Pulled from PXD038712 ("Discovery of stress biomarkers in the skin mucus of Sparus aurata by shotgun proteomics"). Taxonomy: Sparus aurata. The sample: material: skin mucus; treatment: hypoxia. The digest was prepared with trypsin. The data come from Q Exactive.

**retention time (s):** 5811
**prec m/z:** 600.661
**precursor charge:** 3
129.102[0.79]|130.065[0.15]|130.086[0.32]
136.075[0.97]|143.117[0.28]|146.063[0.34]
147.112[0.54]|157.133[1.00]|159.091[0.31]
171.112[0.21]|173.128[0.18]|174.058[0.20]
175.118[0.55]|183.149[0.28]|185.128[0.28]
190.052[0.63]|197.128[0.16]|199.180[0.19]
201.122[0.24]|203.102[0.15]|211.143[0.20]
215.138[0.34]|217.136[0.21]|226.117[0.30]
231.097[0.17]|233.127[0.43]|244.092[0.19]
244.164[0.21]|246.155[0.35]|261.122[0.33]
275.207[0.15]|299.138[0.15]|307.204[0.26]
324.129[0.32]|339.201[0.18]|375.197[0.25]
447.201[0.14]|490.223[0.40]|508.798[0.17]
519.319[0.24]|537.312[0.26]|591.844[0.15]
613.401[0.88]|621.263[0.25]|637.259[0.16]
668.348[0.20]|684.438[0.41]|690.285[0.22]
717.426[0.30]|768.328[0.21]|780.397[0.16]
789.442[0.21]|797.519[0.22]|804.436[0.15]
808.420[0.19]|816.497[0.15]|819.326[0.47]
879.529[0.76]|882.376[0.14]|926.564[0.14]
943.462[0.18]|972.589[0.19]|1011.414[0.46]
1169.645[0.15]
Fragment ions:
| m/z | ion |
|---|---|
| 129.102 | y1-H2O |
| 130.086 | y1-NH3 |
| 136.075 | immonium Y |
| 147.112 | y1 |
| 157.133 | a2 |
| 159.091 | immonium W |
| 185.128 | b2 |
| 275.207 | y2 |
| 307.204 | y5++ |
| 339.201 | int PQI |
| 447.201 | int PYW |
| 613.401 | y5 |
| 684.438 | y6 |
| 690.285 | int PYWNE |
| 797.519 | y7 |
| 808.420 | y13++ |
| 819.326 | int PYWNEE |
| 926.564 | y8 |
| 1169.645 | y10 |
Putative peptide: ALPYWNEEIAPQIKK
P(correct): 99%
Modifications: none
Chemical formula: C85H130N20O23
Calculated mass: 1798.9618 Da
Matched intensity: 39%
Cleavages seen: 8 of 14
Organism: Sparus aurata
Order not shown by the fragments: A1-L2, P3-W5, N6-E7, P11-I13